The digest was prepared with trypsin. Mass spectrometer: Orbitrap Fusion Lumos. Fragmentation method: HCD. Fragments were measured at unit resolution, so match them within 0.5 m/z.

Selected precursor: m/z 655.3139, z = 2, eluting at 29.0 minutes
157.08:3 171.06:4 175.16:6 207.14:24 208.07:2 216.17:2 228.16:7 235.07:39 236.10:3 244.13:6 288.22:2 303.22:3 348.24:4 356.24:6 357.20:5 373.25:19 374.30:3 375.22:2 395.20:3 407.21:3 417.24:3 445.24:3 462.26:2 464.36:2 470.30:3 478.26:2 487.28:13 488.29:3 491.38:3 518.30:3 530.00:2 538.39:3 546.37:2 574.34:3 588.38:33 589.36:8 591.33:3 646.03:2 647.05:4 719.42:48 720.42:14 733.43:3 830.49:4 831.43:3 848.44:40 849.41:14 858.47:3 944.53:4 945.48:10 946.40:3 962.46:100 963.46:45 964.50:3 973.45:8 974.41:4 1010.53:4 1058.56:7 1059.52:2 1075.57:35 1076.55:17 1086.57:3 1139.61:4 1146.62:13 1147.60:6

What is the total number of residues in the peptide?
Peptide length = 11 residues.

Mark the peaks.
157.08 = y_1-H2O; 175.16 = y_1; 207.14 = a_2; 235.07 = b_2; 348.24 = b_3; 356.24 = y_3-NH3; 373.25 = y_3; 374.30 = y_3 13C; 445.24 = b_4-NH3; 462.26 = b_4; 470.30 = y_4-NH3; 487.28 = y_4; 488.29 = y_4 13C; 538.39 = y_9++; 574.34 = b_5-NH3; 588.38 = y_5; 589.36 = y_5 13C; 591.33 = b_5; 719.42 = y_6; 720.42 = y_6 13C; 830.49 = y_7-H2O; 848.44 = y_7; 849.41 = y_7 13C; 944.53 = y_8-H2O; 945.48 = y_8-NH3; 946.40 = y_8-NH3 13C; 962.46 = y_8; 963.46 = y_8 13C; 1058.56 = y_9-NH3; 1059.52 = y_9-NH3 13C; 1075.57 = y_9; 1076.55 = y_9 13C; 1146.62 = y_10; 1147.60 = y_10 13C

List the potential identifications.
YAINEMTNPTR
Chance of being right: 99%
Other contenders: none

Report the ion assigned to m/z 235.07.
It is b_2 at m/z 235.07: the first 2 residues (YA), charge 1+.

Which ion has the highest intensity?
The m/z 962.46 peak is y_8, meaning the last 8 residues (NEMTNPTR), charge 1+.